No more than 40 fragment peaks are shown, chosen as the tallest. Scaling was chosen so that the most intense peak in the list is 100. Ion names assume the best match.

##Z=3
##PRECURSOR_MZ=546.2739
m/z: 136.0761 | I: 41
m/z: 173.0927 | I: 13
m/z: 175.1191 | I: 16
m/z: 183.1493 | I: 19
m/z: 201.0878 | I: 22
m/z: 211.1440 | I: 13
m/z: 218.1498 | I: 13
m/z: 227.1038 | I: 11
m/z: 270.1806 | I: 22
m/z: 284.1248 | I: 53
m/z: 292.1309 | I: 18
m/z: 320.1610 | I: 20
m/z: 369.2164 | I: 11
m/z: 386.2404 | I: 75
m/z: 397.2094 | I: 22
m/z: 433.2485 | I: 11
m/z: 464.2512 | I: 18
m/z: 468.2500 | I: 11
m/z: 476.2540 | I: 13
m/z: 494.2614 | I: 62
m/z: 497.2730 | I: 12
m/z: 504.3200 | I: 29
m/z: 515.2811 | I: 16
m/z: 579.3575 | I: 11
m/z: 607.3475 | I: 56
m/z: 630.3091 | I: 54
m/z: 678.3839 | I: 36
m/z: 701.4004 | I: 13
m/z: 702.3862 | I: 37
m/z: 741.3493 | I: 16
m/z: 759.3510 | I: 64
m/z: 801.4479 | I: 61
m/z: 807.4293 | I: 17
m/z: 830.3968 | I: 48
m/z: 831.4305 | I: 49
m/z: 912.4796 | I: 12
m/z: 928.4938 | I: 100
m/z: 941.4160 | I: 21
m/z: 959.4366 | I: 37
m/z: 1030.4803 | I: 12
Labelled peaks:
- y(2), 218.1498
- y(4), 386.2404
- y(5), 515.2811
- y(6), 630.3091
- y(7), 759.3510
- y(8), 830.3968
- y(9), 959.4366
- y(10), 1030.4803
- b(2), 211.1440
- b(5), 494.2614
- b(6), 607.3475
- b(7), 678.3839
- b(8), 807.4293
- y(4)-NH3, 369.2164
- y(5)-H2O, 497.2730
- y(7)-H2O, 741.3493
- y(9)-H2O, 941.4160
- b(5)-H2O, 476.2540
- a(2), 183.1493
- int(AE-CO), 173.0927
- int(AE), 201.0878
- int(EP), 227.1038
- int(PAD), 284.1248
- int(LPAD), 397.2094
Possible sequences:
- PLPADIAEAEDEPAAK (99%)
PTMs: none | Error: +0.4 ppm | Share of listed intensity explained: 61% | Protein: Nucleolin-like (LOC113493677, A0A7E5VGX7) | Protein positions: 304-319 | Organism: Trichoplusia ni | Precursor neutral mass: 1635.800 Da | Order not fixed by the main ion series: P1-L2, P3-D5, P13-A14, A15-K16

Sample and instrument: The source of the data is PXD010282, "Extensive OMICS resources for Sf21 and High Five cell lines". Species listed for the study: Spodoptera frugiperda and Trichoplusia ni. Sample conditions: strain: High Five; material: cells; extract: tryptic peptides, high pH reversed-phase prefractionated; method: MaxQuant Andromeda peak list, HCD FTMS. The proteins underwent trypsin digestion. Fragment peaks have been charge-reduced to 1+ wherever their charge could be determined.